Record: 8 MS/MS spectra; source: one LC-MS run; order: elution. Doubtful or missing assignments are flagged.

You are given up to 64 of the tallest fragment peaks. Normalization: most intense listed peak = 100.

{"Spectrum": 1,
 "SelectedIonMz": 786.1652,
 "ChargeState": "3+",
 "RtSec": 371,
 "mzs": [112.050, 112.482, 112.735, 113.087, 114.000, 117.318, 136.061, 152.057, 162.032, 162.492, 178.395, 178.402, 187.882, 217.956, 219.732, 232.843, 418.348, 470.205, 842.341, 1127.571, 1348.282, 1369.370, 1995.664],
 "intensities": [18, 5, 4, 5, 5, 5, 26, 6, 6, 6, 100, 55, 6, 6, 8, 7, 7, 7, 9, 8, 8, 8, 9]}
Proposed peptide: unassigned
Observed mass: 2355.474 Da

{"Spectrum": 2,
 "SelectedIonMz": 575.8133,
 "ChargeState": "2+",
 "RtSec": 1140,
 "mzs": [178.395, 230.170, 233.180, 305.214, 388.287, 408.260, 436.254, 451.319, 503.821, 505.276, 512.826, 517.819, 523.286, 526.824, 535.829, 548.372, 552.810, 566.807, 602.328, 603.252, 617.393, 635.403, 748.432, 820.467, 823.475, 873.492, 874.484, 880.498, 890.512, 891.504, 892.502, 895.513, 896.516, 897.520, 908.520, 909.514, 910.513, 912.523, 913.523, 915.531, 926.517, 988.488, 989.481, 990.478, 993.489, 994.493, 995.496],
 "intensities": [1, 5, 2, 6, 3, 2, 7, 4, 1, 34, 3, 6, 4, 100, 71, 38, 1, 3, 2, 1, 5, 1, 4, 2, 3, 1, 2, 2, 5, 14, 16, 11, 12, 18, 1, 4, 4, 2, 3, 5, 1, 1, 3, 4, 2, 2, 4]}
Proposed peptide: unidentified
Observed mass: 1149.612 Da

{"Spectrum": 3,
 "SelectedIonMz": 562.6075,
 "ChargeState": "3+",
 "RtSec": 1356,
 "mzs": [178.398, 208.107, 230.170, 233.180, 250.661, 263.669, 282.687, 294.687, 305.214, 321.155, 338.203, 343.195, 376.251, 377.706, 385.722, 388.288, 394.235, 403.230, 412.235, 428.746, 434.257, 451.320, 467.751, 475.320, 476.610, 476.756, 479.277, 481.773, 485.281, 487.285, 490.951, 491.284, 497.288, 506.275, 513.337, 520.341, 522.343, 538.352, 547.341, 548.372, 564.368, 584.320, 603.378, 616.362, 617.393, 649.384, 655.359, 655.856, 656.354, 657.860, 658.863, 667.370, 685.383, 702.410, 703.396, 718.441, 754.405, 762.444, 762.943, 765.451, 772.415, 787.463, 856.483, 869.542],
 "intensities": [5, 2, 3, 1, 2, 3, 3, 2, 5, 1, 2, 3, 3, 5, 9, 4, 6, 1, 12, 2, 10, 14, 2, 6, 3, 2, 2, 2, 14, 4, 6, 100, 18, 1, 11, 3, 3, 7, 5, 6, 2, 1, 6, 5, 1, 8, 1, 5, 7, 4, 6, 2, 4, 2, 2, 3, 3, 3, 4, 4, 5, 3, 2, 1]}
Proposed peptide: unknown
Observed mass: 1684.801 Da

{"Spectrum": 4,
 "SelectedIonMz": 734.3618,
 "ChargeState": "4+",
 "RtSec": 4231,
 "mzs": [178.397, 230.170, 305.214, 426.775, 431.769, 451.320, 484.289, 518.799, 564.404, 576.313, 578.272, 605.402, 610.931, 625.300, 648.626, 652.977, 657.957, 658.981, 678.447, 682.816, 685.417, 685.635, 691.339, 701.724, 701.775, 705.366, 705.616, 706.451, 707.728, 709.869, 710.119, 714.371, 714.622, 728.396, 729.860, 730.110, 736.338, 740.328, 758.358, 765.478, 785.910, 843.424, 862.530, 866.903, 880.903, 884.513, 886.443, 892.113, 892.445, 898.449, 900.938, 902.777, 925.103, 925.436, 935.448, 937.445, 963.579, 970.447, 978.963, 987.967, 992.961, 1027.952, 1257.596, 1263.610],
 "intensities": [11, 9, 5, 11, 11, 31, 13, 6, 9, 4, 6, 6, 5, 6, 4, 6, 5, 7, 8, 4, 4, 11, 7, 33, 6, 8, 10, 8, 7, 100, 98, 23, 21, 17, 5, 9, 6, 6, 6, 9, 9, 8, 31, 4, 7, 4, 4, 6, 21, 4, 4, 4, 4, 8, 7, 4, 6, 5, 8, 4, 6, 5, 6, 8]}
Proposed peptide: [TMTpro]-ERMYSYDDT[Phospho]DIGLEPGSGLK[TMTpro]
Conf.: weak
Observed mass: 2933.418 Da
Assigned peaks: {"y(1)": 451.320, "y(2)": 564.404, "y(5)": 765.478, "y(6)": 862.530, "y(6)^2": 431.769, "y(12)^2": 785.910, "y(13)^2": 843.424, "y(14)^2": 900.938, "b(7)^2": 625.300, "b(8)^2": 682.816, "b(12)-H3PO4^2": 866.903, "b(14)-H3PO4^2": 987.967, "b(14)-H2O^2": 1027.952, "precursor-H3PO4^4": 709.869, "precursor-H2O^4": 729.860, "precursor-NH3^4": 730.110, "tag ion": 305.214, "precursor-H3PO4^4 iso1": 710.119}

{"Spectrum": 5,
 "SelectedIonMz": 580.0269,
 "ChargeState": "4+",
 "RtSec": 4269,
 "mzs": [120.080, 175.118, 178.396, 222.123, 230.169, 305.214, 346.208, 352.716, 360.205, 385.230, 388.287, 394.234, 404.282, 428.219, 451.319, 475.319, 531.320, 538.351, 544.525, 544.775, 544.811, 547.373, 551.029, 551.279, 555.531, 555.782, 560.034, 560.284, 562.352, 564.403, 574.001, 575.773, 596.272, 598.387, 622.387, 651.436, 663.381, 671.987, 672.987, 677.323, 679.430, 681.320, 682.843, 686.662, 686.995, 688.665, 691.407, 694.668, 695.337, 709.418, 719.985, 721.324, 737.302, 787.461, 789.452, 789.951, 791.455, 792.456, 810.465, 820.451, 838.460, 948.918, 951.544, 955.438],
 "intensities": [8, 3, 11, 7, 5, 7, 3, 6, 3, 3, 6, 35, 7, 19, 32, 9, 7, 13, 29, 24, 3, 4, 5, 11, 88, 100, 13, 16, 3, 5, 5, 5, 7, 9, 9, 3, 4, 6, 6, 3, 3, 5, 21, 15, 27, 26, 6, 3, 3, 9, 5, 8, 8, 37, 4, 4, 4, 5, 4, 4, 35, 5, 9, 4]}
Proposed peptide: unknown
Observed mass: 2316.078 Da

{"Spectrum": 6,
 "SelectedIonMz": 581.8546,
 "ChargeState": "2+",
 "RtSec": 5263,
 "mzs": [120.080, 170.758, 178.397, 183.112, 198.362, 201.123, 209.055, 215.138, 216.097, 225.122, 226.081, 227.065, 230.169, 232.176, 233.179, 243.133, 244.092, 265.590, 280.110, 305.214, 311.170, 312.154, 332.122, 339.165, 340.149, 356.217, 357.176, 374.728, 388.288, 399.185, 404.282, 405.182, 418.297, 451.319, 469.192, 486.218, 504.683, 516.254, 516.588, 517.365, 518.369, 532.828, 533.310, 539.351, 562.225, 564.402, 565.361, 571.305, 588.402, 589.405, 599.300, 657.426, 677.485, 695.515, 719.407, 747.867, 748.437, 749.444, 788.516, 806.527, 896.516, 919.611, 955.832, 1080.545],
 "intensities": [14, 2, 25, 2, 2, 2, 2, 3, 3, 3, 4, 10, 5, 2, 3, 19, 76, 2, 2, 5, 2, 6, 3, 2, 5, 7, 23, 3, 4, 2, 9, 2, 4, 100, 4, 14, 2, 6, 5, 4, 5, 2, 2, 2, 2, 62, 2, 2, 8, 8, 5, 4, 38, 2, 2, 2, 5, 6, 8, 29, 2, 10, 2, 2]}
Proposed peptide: [Acetyl]-ADSGLLLK[TMTpro]
Conf.: very weak
Observed mass: 1161.695 Da
Assigned peaks: {"y(1)": 451.319, "y(2)": 564.402, "y(3)": 677.485, "b(5)": 486.218, "b(6)": 599.300, "a(6)": 571.305, "tag ion": 305.214}

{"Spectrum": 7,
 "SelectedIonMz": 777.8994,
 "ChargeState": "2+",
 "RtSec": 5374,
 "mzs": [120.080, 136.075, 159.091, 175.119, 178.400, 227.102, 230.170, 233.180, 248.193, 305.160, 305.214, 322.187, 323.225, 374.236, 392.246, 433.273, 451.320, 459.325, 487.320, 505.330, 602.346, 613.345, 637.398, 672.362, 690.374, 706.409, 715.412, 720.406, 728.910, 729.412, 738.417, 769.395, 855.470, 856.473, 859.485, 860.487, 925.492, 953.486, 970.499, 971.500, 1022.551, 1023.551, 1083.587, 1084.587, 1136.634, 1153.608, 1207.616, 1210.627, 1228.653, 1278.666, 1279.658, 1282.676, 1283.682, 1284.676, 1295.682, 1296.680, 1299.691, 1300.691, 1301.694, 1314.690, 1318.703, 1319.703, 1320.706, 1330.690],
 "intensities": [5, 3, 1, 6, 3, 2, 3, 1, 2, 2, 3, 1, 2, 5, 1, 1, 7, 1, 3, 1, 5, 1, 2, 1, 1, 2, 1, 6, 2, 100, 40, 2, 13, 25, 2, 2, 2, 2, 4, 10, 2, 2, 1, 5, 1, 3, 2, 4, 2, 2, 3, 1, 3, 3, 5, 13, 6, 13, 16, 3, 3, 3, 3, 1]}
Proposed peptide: none found
Observed mass: 1553.784 Da

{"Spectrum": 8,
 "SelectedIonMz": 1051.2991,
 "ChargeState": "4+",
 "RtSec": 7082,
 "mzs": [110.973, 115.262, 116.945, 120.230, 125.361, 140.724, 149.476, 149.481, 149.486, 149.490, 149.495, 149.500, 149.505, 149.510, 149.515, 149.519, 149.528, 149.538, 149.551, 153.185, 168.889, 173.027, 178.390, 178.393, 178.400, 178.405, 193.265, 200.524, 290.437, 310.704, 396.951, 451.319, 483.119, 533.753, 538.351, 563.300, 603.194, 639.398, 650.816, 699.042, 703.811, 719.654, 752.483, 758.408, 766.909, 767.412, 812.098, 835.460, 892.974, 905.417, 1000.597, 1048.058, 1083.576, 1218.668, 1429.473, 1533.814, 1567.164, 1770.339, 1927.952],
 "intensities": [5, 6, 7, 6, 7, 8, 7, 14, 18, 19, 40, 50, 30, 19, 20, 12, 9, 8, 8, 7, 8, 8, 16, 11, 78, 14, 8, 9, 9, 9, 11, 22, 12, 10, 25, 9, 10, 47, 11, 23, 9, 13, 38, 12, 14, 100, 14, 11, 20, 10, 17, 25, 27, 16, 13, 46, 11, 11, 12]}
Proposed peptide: [TMTpro]-K[TMTpro]FGNSEFDPPGPNVATTTVSDDVSMTFITSK[TMTpro]
Conf.: strong
Precursor mass error: -0.9 ppm; Backbone bonds with an ion: 10 of 30; Observed mass: 4201.167 Da; Stretches of unproven order: K1-D8, P9-G11, P12-V14, T16-V23, S24-M25, T26-F27
Assigned peaks: {"y(1)": 451.319, "y(2)": 538.351, "y(3)": 639.398, "y(4)": 752.483, "y(6)": 1000.597, "y(8)": 1218.668, "b(8)": 1533.814, "b(8)^2": 767.412, "b(11)^2": 892.974, "b(14)^2": 1048.058, "b(15)^2": 1083.576, "b(8)-H2O^2": 758.408}

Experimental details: The analysed material came from Homo sapiens. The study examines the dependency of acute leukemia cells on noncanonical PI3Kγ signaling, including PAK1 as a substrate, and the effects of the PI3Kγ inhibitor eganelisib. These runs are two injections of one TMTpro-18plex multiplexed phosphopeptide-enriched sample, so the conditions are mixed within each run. Conditions of this sample: extract: phosphopeptide enrichment (Fe-NTA). Peptides were generated by digestion with trypsin. Fragmentation by HCD; spectra measured on Orbitrap Fusion Lumos.